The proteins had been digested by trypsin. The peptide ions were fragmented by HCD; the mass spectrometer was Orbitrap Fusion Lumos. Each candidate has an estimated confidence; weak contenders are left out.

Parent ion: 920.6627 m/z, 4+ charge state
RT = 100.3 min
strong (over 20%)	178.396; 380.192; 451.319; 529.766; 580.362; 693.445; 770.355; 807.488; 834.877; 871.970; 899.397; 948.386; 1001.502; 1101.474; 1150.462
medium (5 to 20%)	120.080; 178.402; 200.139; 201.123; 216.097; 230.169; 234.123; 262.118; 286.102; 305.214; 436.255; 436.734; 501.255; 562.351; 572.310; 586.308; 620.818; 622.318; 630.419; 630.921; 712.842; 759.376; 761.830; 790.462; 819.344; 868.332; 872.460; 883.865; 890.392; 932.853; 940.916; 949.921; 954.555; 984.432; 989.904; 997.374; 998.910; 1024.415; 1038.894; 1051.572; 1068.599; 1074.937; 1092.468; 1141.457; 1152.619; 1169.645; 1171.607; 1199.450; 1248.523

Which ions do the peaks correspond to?
451.319 (y1), 580.362 (y2), 693.445 (y3), 807.488 (y4), 954.555 (y5), 1068.599 (y6), 1169.645 (y7), 436.255 (b1), 622.318 (b3), 759.376 (b4), 380.192 (b4++), 872.460 (b5), 436.734 (b5++), 1001.502 (b6), 501.255 (b6++), 529.766 (b7++), 1171.607 (b8), 586.308 (b8++), 868.332 (b12++), 932.853 (b13++), 997.374 (b14++), 1199.450 (b18++), 562.351 (y2-H2O), 790.462 (y4-NH3), 1051.572 (y6-NH3), 1152.619 (y7-NH3), 620.818 (b9-H3PO4++), 761.830 (b11-H3PO4++), 819.344 (b12-H3PO4++), 883.865 (b13-H3PO4++), 948.386 (b14-H3PO4++), 998.910 (b15-H3PO4++), 1038.894 (b15-H2O++), 1150.462 (b18-H3PO4++), 216.097 (internal-TN), 234.123 (internal-NF-CO), 262.118 (internal-NF), 120.080 (imm F), 305.214 (tag ion)

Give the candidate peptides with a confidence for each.
[+304.2071]-MADHLEGLS[+79.9663]S[+79.9663]DDEETSTDITNFNLEK[+304.2071], very high

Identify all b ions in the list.
b1, b3, b4, b5, b6, b7, b8, b12, b13, b14 and b18.

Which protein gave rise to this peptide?
PAX3- and PAX7-binding protein 1 (PAXBP1, Q9Y5B6), residues 549 to 574.

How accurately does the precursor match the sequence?
Calculation gives m/z 920.6618, hence an error of +0.9 ppm.

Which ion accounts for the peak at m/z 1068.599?
m/z 1068.599: y6, the last 6 residues (NFNLEK), charge 1+.